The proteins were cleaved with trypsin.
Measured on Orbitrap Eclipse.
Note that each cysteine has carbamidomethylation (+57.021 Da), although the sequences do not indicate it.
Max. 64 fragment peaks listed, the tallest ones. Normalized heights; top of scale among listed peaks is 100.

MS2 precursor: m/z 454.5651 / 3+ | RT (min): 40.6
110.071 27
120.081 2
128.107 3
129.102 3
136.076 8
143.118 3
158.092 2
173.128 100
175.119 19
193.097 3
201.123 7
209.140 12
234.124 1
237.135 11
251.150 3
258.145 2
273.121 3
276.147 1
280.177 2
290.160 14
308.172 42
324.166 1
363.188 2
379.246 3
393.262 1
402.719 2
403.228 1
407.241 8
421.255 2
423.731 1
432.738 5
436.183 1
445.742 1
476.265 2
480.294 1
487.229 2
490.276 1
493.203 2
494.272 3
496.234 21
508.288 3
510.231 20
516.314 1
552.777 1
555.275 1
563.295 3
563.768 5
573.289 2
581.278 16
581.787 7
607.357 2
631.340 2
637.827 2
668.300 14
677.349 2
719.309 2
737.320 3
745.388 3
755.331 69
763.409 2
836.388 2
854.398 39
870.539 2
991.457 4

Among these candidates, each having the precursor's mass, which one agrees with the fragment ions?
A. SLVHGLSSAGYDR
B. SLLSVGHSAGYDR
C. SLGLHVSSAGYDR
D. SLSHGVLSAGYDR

Which one? C, SLGLHVSSAGYDR.

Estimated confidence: 99%
Peak labels:
173.128 → a_2
755.331 → y_7
308.172 → int GLH
854.398 → y_8
110.071 → imm(H)
496.234 → y_9^2+
510.231 → y_4
175.119 → y_1
668.300 → y_6
209.140 → int HV-CO
237.135 → int HV
136.076 → imm(Y)
407.241 → int GLHV
201.123 → b_2
991.457 → y_9
737.320 → y_7-H2O
273.121 → y_2-NH3
508.288 → b_5
251.150 → int LH
487.229 → y_9-H2O^2+
836.388 → y_8-H2O
493.203 → y_4-NH3
637.827 → y_12^2+
607.357 → b_6
158.092 → y_1-NH3
763.409 → b_8-H2O
421.255 → int LGLH
258.145 → b_3
480.294 → a_5
324.166 → int HVS
490.276 → b_5-H2O
552.777 → y_10^2+
436.183 → y_3-NH3